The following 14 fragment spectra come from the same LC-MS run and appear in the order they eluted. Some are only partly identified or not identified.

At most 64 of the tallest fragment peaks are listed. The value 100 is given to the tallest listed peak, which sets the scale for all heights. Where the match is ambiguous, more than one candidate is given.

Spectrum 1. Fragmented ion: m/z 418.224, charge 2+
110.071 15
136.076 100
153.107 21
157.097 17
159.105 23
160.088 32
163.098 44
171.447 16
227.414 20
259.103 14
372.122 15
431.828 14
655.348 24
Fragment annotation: none
Proposed peptide: no peptide assigned

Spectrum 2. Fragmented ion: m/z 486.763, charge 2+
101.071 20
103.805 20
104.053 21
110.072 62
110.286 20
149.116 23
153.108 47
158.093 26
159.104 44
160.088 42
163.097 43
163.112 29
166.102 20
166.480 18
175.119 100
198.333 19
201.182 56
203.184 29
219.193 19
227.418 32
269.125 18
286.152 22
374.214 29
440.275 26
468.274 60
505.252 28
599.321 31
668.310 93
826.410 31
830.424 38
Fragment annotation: none
Proposed peptide: not identified

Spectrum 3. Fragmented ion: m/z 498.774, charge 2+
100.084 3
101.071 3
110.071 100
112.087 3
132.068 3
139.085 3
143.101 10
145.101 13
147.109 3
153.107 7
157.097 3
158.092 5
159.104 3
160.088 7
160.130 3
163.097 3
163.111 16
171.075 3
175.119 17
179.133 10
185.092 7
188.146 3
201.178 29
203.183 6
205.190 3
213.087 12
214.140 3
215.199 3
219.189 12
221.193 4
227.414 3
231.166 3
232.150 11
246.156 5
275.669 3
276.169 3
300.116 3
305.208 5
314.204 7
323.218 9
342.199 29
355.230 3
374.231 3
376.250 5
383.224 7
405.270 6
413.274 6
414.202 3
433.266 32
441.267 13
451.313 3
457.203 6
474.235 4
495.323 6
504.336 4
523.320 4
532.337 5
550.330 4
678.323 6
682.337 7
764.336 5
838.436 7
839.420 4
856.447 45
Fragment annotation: none
Proposed peptide: not identified

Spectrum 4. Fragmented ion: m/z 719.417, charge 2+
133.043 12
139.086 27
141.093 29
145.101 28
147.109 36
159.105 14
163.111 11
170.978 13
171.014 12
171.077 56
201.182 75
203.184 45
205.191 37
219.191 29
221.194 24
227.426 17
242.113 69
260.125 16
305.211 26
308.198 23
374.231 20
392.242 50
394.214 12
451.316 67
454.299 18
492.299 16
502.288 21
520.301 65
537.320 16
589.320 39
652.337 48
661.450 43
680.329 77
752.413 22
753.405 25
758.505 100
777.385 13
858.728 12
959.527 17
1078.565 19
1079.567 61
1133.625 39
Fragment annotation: 451.32 y1; 661.45 y3; 758.51 y4; 392.24 b1; 520.30 b2; 680.33 b3; 777.39 b4; 502.29 b2-H2O; 492.30 a2; 652.34 a3; 308.20 int PPI; 133.04 C(cam) immonium; 305.21 tag ion
Proposed peptide: (+304.21)-SQC(+57.02)PPIK(+304.21), probability 65%

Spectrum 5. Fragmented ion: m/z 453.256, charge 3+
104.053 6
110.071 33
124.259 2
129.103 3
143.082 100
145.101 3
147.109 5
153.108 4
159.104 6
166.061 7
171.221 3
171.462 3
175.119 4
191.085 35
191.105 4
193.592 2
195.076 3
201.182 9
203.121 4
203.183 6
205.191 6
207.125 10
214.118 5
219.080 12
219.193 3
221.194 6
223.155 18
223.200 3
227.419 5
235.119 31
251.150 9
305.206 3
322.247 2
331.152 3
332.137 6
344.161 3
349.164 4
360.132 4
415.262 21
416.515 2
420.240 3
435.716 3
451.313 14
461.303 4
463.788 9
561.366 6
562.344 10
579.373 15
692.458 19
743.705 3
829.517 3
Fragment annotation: none
Proposed peptide: no peptide assigned

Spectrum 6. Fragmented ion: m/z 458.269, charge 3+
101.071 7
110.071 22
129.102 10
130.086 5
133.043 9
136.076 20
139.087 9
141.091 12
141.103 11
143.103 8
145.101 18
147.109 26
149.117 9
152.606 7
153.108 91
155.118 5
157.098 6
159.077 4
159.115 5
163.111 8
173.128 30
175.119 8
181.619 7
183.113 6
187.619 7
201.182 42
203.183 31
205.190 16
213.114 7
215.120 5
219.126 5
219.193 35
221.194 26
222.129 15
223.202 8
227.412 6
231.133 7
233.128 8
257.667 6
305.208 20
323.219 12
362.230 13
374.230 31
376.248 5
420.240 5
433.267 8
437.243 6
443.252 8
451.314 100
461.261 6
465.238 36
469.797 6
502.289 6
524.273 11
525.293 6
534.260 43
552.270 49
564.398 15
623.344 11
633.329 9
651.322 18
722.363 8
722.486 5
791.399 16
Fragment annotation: none
Proposed peptide: no confident match

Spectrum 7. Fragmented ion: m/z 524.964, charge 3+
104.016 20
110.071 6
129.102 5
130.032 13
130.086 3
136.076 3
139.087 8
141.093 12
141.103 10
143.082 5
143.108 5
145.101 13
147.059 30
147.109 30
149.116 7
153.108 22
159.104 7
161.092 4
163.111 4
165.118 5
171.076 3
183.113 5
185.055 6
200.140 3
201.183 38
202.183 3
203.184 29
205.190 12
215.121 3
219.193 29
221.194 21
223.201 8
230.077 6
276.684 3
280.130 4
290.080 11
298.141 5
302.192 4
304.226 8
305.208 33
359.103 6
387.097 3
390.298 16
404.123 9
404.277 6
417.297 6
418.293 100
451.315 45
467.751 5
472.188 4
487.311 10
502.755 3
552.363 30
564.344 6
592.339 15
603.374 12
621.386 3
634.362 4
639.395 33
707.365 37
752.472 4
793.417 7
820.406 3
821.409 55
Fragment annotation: 451.32 y1; 639.40 y3; 752.47 y4; 418.29 b1; 821.41 b4; 621.39 y3-H2O; 390.30 a1; 793.42 a4; 404.12 int C(+57.02)QD; 305.21 tag ion
Proposed peptide: (+304.21)-IC(+57.02)QDITSK(+304.21), probability 40%

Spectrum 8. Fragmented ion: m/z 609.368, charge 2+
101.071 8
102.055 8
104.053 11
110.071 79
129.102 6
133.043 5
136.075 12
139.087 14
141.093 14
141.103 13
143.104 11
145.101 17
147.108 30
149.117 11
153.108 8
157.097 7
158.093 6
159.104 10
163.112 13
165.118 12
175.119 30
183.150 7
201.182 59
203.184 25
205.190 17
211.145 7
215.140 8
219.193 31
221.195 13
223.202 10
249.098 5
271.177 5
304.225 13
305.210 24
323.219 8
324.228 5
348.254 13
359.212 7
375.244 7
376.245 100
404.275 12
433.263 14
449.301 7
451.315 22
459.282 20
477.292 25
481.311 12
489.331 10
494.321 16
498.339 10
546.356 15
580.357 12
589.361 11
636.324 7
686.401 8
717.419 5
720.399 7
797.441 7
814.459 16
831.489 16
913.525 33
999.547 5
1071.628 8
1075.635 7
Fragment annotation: 175.12 y1; 498.34 y4; 686.40 y6; 814.46 y7; 589.36 b3; 720.40 b4; 158.09 y1-NH3; 271.18 y2-NH3; 481.31 y4-NH3; 101.07 Q immonium; 104.05 M immonium; 305.21 tag ion
Proposed peptide: (+304.21)-VQGMPLLR, probability 90%
PTMs: an iTRAQ 8-plex tag on the N-terminus
Chemical formula: C47[13C]7H96N15[15N]O13S
Calculated monoisotopic mass: 1216.7269 Da

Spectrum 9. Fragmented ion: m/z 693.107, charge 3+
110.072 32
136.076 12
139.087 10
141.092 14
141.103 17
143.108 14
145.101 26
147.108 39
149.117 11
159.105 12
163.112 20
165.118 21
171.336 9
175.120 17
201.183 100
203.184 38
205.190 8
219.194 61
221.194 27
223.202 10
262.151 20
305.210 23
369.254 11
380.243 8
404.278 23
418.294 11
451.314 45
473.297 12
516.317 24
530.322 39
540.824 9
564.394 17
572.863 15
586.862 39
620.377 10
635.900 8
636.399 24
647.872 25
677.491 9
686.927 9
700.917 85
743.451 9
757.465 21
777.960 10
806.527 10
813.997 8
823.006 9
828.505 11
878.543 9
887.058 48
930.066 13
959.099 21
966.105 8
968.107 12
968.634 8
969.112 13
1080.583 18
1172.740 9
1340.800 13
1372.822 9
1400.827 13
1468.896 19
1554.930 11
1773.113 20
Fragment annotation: 451.31 y1; 564.39 y2; 677.49 y3; 806.53 y4; 620.38 y7^2; 1340.80 y8; 369.25 b1^2; 636.40 b5^2; 1400.83 b6; 700.92 b6^2; 757.47 b7^2; 814.00 b8^2; 473.30 y5-NH3^2; 1372.82 a6; 136.08 Y immonium
Proposed peptide: (+304.21)-K(+304.21)TNYREILK(+304.21), probability 40%

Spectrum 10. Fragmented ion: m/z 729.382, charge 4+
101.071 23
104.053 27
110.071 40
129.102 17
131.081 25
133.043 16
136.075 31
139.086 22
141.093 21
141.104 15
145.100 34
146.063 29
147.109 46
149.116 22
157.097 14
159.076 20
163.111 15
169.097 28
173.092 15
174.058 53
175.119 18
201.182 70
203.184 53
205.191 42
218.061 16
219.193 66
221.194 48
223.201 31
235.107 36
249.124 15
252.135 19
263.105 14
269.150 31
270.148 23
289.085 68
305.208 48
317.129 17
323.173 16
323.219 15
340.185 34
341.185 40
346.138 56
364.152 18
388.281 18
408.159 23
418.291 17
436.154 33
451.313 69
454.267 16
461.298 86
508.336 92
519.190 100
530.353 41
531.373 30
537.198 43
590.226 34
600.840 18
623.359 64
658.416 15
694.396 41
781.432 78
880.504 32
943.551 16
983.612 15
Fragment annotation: 451.31 y1; 508.34 y2; 623.36 y3; 694.40 y4; 781.43 y5; 880.50 y6; 174.06 b1; 289.09 b2; 436.15 b3; 537.20 b4; 519.19 b4-H2O; 590.23 b5-H2O; 146.06 a1; 408.16 a3; 317.13 int C(+57.02)GV; 454.27 int PATAL; 658.42 int QPK(+304.21); 101.07 Q immonium; 104.05 M immonium; 133.04 C(cam) immonium; 305.21 tag ion
Proposed peptide: (+42.01)-MDFTAQPK(+304.21)PATALC(+57.02)GVVSADGK(+304.21), probability 90%
PTMs: acetylation on the N-terminus, an iTRAQ 8-plex tag on K8, carbamidomethylation on C14 and an iTRAQ 8-plex tag on K22
Chemical formula: C113[13C]14H208N32[15N]2O39S2
Calculated monoisotopic mass: 2913.5190 Da

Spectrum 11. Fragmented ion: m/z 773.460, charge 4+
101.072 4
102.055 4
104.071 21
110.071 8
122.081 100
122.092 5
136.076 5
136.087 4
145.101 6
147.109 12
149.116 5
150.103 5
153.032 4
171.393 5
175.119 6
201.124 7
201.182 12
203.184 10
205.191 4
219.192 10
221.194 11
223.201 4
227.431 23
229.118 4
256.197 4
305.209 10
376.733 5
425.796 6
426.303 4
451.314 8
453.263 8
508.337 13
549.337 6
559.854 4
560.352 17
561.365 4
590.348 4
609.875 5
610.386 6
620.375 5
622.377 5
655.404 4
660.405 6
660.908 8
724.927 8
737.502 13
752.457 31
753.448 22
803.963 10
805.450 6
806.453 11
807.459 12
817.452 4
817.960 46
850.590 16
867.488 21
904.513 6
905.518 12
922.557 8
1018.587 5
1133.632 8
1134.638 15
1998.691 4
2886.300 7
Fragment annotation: none
Proposed peptide: unknown

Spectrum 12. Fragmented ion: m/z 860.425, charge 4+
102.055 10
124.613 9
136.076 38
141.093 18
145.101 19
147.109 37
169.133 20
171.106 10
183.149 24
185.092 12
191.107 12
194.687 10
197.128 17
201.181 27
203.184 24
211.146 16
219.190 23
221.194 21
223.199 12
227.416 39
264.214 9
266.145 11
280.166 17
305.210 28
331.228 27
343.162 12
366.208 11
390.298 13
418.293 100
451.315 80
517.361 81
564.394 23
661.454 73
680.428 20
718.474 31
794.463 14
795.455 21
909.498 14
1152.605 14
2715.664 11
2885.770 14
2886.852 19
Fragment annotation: none
Proposed peptide: no peptide assigned

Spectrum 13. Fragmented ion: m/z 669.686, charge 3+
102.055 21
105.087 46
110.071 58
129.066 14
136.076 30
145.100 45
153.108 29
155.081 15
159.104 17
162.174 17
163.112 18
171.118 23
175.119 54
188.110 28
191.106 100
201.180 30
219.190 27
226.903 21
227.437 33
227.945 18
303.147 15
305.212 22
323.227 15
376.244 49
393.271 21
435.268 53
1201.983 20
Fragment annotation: none
Proposed peptide: no confident match

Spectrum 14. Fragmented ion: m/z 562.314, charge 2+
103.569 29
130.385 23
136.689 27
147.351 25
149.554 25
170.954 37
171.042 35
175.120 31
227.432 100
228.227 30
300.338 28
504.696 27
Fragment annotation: none
Proposed peptide: unknown

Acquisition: The sample was obtained from Capra hircus. Experimental condition: strain: Anhui white goat; material: ovary; itraq mix: prepubertal and pubertal ovaries. Proteins were proteolysed with trypsin. The mass spectrometer was Q Exactive HF.